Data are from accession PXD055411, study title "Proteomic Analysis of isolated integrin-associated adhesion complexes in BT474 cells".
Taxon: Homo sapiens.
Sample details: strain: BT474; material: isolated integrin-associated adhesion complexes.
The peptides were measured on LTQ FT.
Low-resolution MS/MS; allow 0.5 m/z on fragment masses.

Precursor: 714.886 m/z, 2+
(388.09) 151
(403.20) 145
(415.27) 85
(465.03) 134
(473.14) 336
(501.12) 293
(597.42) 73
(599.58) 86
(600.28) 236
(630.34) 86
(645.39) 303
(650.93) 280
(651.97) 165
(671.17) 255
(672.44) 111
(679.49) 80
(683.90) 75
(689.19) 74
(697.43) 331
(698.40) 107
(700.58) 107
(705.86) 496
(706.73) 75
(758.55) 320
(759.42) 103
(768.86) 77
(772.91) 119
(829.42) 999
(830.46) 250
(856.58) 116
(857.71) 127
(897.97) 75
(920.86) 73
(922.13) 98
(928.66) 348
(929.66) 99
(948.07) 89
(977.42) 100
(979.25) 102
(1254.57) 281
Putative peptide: [Ammonia-loss]-C[Carbamidomethyl]PFIVALNKIDR - 0.99
Mods: ammonia loss on the N-terminus and carbamidomethylation on C1; Molecular formula: C65H105N17O17S; Monoisotopic mass: 1427.7595 Da; Matched intensity: 65%; Bonds covered: 7 of 11; Organism: Homo sapiens; Order not shown by the fragments: C1-F3, N8-K9, I10-D11
What each peak is: b(3) at 388.09 | y(3) at 403.20 | y(7)^2 at 415.27 | y(8)^2 at 465.03 | a(4) at 473.14 | b(4) at 501.12 | b(5) at 600.28 | y(5) at 645.39 | b(6) at 671.17 | prec-18^2 at 705.86 | y(6) at 758.55 | y(6) 13C at 759.42 | y(7) at 829.42 | y(7) 13C at 830.46 | y(8) at 928.66 | y(8) 13C at 929.66 | b(11) at 1254.57